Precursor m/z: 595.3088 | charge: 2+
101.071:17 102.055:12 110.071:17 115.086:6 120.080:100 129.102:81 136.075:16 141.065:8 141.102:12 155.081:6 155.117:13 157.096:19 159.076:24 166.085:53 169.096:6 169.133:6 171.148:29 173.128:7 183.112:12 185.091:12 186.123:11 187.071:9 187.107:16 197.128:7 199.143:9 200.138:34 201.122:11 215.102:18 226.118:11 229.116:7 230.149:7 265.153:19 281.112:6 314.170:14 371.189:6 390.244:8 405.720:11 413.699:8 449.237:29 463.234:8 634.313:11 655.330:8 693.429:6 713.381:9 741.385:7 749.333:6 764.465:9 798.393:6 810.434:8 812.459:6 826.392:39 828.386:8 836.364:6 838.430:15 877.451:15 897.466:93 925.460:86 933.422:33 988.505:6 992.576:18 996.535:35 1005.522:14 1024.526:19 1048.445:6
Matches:
  SPQWRGGGVVF (confident, 99%)
Modifications: none; Calculated monoisotopic mass: 1188.6040 Da; Matched intensity: 46%; Bonds covered: 5 of 10; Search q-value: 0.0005; Protein match: Large ribosomal subunit protein uL4 (rplD, P42921); Stretches of unproven order: S1-P2, Q3-R5
Peaks accounted for: 101.071 -> Imm-Q, 120.080 -> Imm-F, 157.096 -> a_2, 166.085 -> y_1, 185.091 -> b_2, 265.153 -> y_2, 413.699 -> b_8++, 463.234 -> b_9++, 655.330 -> b_5, 798.393 -> a_8, 826.392 -> b_8, 897.466 -> a_9, 925.460 -> b_9, 996.535 -> a_10, 1005.522 -> y_9, 1024.526 -> b_10

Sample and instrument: Taxonomy: Bacillus subtilis subsp. subtilis str. 168. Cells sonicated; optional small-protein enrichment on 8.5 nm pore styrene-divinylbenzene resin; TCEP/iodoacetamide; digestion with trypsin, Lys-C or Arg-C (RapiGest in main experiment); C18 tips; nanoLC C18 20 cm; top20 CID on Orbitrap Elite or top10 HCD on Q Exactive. The sample: strain: 168 trp+; material: cells (intracellular proteins); extract: Lys-C digest; method: Q Exactive, HCD. Digested with trypsin. Fragmentation method: HCD.